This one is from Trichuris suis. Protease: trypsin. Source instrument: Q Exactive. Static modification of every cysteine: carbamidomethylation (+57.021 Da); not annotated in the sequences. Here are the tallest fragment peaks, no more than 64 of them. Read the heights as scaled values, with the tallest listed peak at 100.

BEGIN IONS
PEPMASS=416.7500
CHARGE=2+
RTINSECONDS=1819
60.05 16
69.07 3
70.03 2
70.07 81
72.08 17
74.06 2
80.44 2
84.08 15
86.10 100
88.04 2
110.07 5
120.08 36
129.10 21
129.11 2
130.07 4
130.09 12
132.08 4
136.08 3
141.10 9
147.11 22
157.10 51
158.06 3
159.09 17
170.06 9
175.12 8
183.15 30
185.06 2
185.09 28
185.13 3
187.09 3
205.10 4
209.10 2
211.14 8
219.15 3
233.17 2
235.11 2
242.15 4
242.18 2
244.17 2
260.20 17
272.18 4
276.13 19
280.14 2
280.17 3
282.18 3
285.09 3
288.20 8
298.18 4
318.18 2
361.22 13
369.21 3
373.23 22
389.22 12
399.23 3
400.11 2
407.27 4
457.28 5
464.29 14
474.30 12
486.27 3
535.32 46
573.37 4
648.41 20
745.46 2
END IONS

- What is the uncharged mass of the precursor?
  The calculation (m/z − 1.00728) × 2 returns 831.485 Da.

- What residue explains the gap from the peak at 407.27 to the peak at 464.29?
  With a residue mass of 57.02, glycine (G) matches the gap of 57.02.

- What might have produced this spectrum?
  SPIAGFLK
Estimated confidence: 99%

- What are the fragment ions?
  60.05 a1+ | 70.07 immonium P | 84.08 immonium K-NH3 | 86.10 immonium L/I | 120.08 immonium F | 129.10 y1-H2O+ | 130.09 y1-NH3+ | 147.11 y1+ | 157.10 a2+ | 183.15 int PI-CO | 185.09 b2+ | 185.13 int IA | 205.10 int GF | 211.14 int PI | 242.15 int IAG | 242.18 y2-H2O+ | 260.20 y2+ | 276.13 int AGF | 280.17 b3-H2O+ | 282.18 int PIA | 298.18 b3+ | 318.18 int GFL | 369.21 b4+ | 373.23 y7++ | 389.22 int IAGF | 407.27 y3+ | 464.29 y4+ | 486.27 int PIAGF | 535.32 y5+ | 648.41 y6+ | 745.46 y7+